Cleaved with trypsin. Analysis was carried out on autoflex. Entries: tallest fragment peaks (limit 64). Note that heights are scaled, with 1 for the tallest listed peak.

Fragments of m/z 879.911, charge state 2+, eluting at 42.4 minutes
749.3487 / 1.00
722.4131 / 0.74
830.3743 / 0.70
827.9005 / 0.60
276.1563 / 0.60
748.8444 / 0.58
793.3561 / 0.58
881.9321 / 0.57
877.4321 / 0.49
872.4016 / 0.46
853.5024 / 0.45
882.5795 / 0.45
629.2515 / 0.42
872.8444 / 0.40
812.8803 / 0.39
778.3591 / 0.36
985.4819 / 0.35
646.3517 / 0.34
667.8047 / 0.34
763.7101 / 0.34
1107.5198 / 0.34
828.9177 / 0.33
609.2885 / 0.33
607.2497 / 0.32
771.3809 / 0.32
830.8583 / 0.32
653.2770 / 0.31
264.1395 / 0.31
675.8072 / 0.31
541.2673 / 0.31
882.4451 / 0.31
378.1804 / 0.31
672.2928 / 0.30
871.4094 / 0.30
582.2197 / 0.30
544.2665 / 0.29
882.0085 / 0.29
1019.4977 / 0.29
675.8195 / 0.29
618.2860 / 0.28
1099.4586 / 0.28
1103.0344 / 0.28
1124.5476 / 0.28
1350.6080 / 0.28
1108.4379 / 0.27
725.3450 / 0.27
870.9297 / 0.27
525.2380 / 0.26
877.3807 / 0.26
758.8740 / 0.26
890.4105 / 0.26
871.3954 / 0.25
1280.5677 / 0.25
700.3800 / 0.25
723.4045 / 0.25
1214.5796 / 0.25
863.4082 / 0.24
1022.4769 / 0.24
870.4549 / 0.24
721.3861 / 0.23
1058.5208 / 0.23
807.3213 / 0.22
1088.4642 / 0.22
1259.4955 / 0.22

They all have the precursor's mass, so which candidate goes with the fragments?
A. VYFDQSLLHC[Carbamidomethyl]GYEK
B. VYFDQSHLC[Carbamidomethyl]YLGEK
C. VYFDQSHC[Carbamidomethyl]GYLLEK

C
Matched b and y ion counts: 5 for A, 7 for B and 9 for C.

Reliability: confident, 99%
Fragment ions:
| m/z | ion |
|---|---|
| 749.3487 | y12^2 iso1 |
| 722.4131 | y6 |
| 830.3743 | y13^2 |
| 276.1563 | y2 |
| 748.8444 | y12^2 |
| 629.2515 | b10^2 |
| 609.2885 | y10-NH3^2 |
| 882.4451 | y7 |
| 1019.4977 | y8 |
| 525.2380 | b4 |
| 877.3807 | b7 |
| 871.3954 | parent-NH3^2 |